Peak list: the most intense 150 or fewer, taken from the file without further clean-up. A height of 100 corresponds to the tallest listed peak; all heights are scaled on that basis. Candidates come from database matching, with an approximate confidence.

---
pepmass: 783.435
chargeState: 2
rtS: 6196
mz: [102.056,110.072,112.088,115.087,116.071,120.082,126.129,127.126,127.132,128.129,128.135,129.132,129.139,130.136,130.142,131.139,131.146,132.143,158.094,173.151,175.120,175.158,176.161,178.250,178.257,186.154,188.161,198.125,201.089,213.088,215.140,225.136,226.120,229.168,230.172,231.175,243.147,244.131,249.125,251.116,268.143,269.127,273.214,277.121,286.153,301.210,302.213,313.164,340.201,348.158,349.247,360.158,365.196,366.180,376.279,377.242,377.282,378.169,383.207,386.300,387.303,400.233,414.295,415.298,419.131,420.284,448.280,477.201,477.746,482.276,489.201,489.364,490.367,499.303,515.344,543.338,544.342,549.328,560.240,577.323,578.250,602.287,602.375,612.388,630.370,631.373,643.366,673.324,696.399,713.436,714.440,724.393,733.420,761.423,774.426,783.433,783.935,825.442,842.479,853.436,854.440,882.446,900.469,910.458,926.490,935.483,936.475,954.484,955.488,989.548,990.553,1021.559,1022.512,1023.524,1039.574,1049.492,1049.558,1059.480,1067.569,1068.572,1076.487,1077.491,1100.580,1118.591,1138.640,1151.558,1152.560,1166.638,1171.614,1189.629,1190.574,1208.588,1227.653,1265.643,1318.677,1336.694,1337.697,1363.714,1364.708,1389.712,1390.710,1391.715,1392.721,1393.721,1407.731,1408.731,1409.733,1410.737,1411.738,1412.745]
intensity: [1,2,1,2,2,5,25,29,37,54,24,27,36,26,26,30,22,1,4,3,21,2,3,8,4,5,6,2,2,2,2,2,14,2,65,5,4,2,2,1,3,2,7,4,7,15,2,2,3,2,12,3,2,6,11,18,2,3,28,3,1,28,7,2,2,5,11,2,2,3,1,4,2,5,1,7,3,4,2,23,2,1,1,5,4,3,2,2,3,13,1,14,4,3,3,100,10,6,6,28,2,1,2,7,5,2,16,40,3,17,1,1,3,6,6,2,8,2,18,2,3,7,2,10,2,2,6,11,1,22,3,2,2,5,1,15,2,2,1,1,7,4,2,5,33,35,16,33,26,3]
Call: (tmt)-FAEFETLVPQR
Reliability: 99%
Close rivals: none close
PTMs: a TMT 6/10/11-plex tag on the N-terminus; Monoisotopic mass: 1564.8452 Da; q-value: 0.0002; From protein: UvrABC system protein B (uvrB, B8FYX8); Position in protein: 377-387; Taxon: Desulfitobacterium hafniense; Precursor neutral mass: 1564.855 Da
Fragment ions: y1 at 175.120; y3 at 400.233; y4 at 499.303; y5 at 612.388; y6 at 713.436; y7 at 842.479; y8 at 989.548; y9 at 1118.591; y10 at 1189.629; b1 at 377.242; b2 at 448.280; b3 at 577.323; b4 at 724.393; b5 at 853.436; b6 at 954.484; b7 at 1067.569; b8 at 1166.638; y1-NH3 at 158.094; y2-NH3 at 286.153; y3-NH3 at 383.207; y4-NH3 at 482.276; y9-H2O at 1100.580; y10-H2O at 1171.614; b6-H2O at 936.475; b7-H2O at 1049.558; a1 at 349.247; a2 at 420.284; a3 at 549.328; a4 at 696.399; a5 at 825.442; a6 at 926.490; a7 at 1039.574; a8 at 1138.640; p-H2O^2 at 774.426; p^2 at 783.433; internal PQ-CO at 198.125; internal AE at 201.089; internal TL at 215.140; internal PQ at 226.120; internal EF-CO at 249.125; internal EF at 277.121; internal AEF at 348.158; internal FET-H2O at 360.158; internal FET at 378.169; internal AEFE at 477.201; imm. E at 102.056; imm. R-NH3 at 112.088; imm. F at 120.082; tag ion at 230.172; reporter ion at 126.129; reporter ion at 127.126; reporter ion at 127.132; reporter ion at 128.129; reporter ion at 128.135; reporter ion at 129.132; reporter ion at 129.139; reporter ion at 130.136; reporter ion at 130.142; reporter ion at 131.139; reporter ion at 131.146; reporter ion iso1 at 132.143; tag ion iso1 at 231.175; y6 iso1 at 714.440; p^2 iso1 at 783.935; b5 iso1 at 854.440; b6 iso1 at 955.488; y8 iso1 at 990.553; b7 iso1 at 1068.572

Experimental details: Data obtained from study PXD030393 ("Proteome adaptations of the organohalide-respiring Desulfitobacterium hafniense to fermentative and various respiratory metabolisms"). Material from Desulfitobacterium hafniense DCB-2 was analysed. Conditions of this sample: strain: DCB-2; material: cells; extract: OFF-Gel peptide fraction; fraction: 02. Proteolytic enzyme: trypsin. MS instrument: Orbitrap Fusion Lumos | fragmentation: HCD.